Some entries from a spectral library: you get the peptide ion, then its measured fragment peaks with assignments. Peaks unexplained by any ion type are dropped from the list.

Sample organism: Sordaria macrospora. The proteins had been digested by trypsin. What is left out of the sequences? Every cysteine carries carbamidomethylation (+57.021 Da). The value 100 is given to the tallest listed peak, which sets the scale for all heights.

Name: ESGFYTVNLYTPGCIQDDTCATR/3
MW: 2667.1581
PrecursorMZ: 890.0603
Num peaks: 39
200.139 2 internal-NL-CO
218.059 1 internal-GC
228.134 2 internal-NL
237.123 2 internal-YT-CO
265.119 3 internal-YT
276.166 3 y2
315.112 12 internal-PGC
347.205 3 y3
391.197 3 internal-NLY
393.179 2 a4
403.161 4 b4-H2O
421.169 1 b4
428.195 3 internal-PGCI
474.695 2 y8-H2O²⁺
492.246 2 internal-NLYT
507.235 5 y4
556.251 6 internal-PGCIQ
566.225 2 b5-H2O
608.283 16 y5
667.271 5 b6-H2O
671.285 4 internal-PGCIQD
685.283 2 b6
723.309 15 y6
766.337 5 b7-H2O
784.346 2 b7
820.333 2 y7-H2O
838.335 27 y7
880.392 2 b8-H2O
898.393 4 b8
948.387 4 y8-H2O
949.371 8 y8-NH3
966.395 40 y8
993.471 7 b9-H2O
1011.482 5 b9
1079.480 19 y9
1239.512 9 y10
1296.532 15 y11
1393.585 100 y12
1494.639 23 y13
Confidence: 0.99

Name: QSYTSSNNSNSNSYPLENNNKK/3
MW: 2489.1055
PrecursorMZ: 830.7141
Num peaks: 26
188.103 3 a2
198.087 6 b2-H2O
202.083 3 internal-SN
216.098 7 b2
237.123 3 internal-YT-CO
265.118 3 internal-YT
275.208 2 y2
340.184 2 internal-PLE
361.150 3 b3-H2O
379.164 3 b3
389.247 1 y3
403.159 2 internal-SSNN
462.198 2 b4-H2O
463.182 6 b4-NH3
600.305 1 y5-NH3
617.333 8 y5
746.375 11 y6
750.302 2 b7-H2O
859.461 4 y7
864.338 2 b8-H2O
939.481 13 y8-NH3
956.517 100 y8
1119.566 6 y9
1206.606 6 y10
1320.666 4 y11
1353.509 2 b13-H2O
Confidence: 0.90

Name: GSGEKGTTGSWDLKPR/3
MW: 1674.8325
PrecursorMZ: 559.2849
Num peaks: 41
117.064 3 a2
145.061 7 b2
159.077 4 internal-GT
159.092 72 imm W
175.119 10 y1
184.072 6 b3-H2O
186.124 3 internal-KG
187.071 5 internal-GE
203.103 4 internal-TT
242.186 3 internal-LK
255.145 7 y2-NH3
257.180 9 y4²⁺
272.172 45 y2
331.127 4 b4
400.267 33 y3
407.731 9 y6²⁺
451.250 3 y7²⁺
459.219 3 b5
479.761 3 y8²⁺
513.349 65 y4
553.279 3 prec-H2O³⁺
580.803 3 y10²⁺
599.276 3 b7-H2O
600.318 2 y11-H2O²⁺
610.373 3 y5-H2O
617.287 9 b7
628.377 100 y5
673.360 9 y12²⁺
700.324 3 b8-H2O
718.338 4 b8
757.340 4 b9-H2O
775.358 11 b9
814.455 27 y6
844.377 12 b10-H2O
862.391 25 b10
901.488 6 y7
958.505 13 y8
1059.540 5 y9
1163.491 11 b12
1217.642 24 y11
1276.574 3 b13
Confidence: 0.99

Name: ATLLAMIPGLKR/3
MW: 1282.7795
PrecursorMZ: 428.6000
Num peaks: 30
104.053 5 imm M
145.097 11 a2
155.082 3 b2-H2O
157.133 3 internal-LA-CO
173.092 9 b2
175.090 6 internal-AM-CO
175.118 6 y1
185.129 7 internal-LA
187.144 9 internal-TL-CO
197.128 1 internal-TL-H2O
199.181 12 internal-LL-CO
203.085 11 internal-AM
215.139 3 internal-TL
217.137 7 internal-MI-CO
227.175 8 internal-LL
245.130 1 internal-MI
268.166 13 b3-H2O
298.212 7 internal-LLA
316.168 11 internal-LAM
342.232 3 y6²⁺
443.271 5 y8²⁺
473.322 6 y4
499.815 1 y9²⁺
553.347 2 y5-NH3
570.372 100 y5
583.329 1 b6-H2O
683.459 11 y6
814.494 13 y7
885.533 16 y8
998.622 2 y9
Confidence: 0.99